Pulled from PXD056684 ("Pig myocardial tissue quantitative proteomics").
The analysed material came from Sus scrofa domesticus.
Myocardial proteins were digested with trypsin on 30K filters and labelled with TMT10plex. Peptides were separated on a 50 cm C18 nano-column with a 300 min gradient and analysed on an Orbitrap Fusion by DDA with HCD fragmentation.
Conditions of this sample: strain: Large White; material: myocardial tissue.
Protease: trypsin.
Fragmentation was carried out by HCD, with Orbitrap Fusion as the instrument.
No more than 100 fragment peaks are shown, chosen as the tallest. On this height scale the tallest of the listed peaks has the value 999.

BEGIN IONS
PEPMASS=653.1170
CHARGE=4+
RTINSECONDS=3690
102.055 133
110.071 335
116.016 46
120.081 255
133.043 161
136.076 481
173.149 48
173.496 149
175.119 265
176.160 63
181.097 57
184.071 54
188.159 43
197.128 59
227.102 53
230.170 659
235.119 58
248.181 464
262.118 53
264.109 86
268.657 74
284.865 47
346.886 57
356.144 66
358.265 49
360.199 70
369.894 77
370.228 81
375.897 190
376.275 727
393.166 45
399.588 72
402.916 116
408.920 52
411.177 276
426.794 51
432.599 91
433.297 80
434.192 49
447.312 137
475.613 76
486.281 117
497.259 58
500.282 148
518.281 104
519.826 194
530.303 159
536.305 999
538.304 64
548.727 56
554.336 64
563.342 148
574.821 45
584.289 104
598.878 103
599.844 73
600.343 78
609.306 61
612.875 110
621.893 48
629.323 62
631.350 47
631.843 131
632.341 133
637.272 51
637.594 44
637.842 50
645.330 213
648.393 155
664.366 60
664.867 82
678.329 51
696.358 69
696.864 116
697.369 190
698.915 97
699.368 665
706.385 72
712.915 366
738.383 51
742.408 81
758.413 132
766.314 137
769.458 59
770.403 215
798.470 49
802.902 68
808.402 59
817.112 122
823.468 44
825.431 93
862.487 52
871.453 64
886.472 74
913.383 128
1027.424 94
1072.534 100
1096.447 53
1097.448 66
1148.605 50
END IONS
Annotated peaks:
230.170: cleaved tag
712.915: b9++
110.071: immonium H
175.119: y1
645.330: y5
519.826: b5++
375.897: b6+++
530.303: y4
648.393: b8++
563.342: b6++
102.055: immonium E
758.413: y6
612.875: b7++
1072.534: y9
432.599: b8+++
475.613: b9+++
886.472: y7
554.336: b6-H2O++
769.458: b10++
346.886: b5+++
862.487: b12++
408.920: b7+++
426.794: b3++
358.265: b2++
284.865: b3+++
Candidate: K[TMT6plex]K[TMT6plex]HADSVAELGEQIDNLQR
Posterior probability: 70%
Close rivals: [TMT6plex]-KK[TMT6plex]HADSVAELGEQIDNLQR, 25%
Observed mass: 2608.439 Da